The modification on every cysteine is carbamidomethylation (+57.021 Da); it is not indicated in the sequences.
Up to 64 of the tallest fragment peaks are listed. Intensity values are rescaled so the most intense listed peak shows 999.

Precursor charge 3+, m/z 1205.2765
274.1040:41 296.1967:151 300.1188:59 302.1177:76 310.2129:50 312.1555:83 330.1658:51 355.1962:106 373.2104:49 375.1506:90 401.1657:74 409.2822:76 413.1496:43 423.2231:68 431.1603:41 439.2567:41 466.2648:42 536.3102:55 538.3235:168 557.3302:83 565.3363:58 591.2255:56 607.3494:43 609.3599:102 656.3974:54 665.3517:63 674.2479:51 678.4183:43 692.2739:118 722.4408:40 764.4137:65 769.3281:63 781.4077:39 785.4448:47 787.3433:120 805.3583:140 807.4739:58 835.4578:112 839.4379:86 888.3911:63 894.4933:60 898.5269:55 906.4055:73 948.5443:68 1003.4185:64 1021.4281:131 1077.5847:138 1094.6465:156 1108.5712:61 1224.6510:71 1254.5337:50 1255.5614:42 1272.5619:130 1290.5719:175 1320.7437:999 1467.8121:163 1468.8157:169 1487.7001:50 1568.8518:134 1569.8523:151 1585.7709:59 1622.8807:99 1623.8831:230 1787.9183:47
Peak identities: 1320.7437 is y12 | 1290.5719 is b13 | 1468.8157 is y13 M+1 | 538.3235 is PVVLE internal | 1467.8121 is y13 | 1094.6465 is y10 | 1569.8523 is y14 M+1 | 296.1967 is PVV internal | 805.3583 is b8 | 1568.8518 is y14 | 1021.4281 is b10 | 1272.5619 is b13-H2O | 787.3433 is b8-H2O | 692.2739 is b7 | 355.1962 is y3-H2O | 609.3599 is PVIEVA internal | 375.1506 is TTGD internal | 312.1555 is DTL-H2O internal | 557.3302 is y5 | 409.2822 is PVVL internal | 401.1657 is b4-H2O | 906.4055 is b9 | 423.2231 is PEPV internal | 1003.4185 is b10-H2O | 888.3911 is b9-H2O | 665.3517 is PEPVIE internal | 1585.7709 is b16 | 300.1188 is b3-H2O | 565.3363 is PTAPVV internal | 591.2255 is b6 | 898.5269 is y8 | 536.3102 is PEPVI internal | 656.3974 is y6 | 330.1658 is DTL internal | 310.2129 is PVI internal | 373.2104 is y3 | 785.4448 is y7 | 466.2648 is PTAPV internal | 274.1040 is TGD internal | 439.2567 is EPVI internal
Peptide: DTTTGDTLTDPTAPVVLESMTFPEPVIEVAIEPK
Posterior probability: 0.90
Lower-ranked matches: none found
Modified residues: none | Chemical formula: C160H257N35O57S | Calculated monoisotopic mass: 3612.8008 Da | Precursor error: +1.9 ppm | Matched intensity: 73% | Bond coverage: 16 of 33 | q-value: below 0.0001 | Observed mass: 3612.808 Da | Residues whose order the peaks leave open: D1-D6, P11-A13, P14-V16, L17-M20, P23-E24, P25-V26, A30-I31, E32-K34

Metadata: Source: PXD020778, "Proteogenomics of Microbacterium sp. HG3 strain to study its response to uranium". In terms of species, the sample is from Microbacterium sp. The enzyme used for digestion was trypsin. Acquisition was done on Q Exactive HF.